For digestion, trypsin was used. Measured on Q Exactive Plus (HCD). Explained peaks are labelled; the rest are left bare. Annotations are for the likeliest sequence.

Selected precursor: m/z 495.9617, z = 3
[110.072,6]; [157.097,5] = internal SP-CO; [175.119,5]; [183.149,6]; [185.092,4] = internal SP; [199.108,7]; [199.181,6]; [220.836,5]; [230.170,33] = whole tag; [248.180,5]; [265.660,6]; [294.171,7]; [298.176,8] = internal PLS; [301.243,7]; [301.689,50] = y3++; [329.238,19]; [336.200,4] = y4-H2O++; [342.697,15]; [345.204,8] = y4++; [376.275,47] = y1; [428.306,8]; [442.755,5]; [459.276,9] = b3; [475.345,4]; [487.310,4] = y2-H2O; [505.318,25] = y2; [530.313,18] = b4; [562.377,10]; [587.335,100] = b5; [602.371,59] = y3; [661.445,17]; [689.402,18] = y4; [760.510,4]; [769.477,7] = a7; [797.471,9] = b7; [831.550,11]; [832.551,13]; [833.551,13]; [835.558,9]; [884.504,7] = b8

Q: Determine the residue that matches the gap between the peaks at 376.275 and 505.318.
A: A difference of 129.043 is observed; it matches glutamate (E), residue mass 129.043.

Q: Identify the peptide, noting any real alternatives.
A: [TMT6plex]-GTAAGPLSPEK[TMT6plex] (confident)

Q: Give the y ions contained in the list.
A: y1, y2, y3 and y4.

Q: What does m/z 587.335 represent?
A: The m/z 587.335 peak is b5, meaning the first 5 residues (GTAAG), charge 1+.

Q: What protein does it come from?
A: Periplasmic heavy metal sensor (E8L03_14765, A0ABX6NHL0), residues 42 to 52 (other genes whose proteins hold it: 1).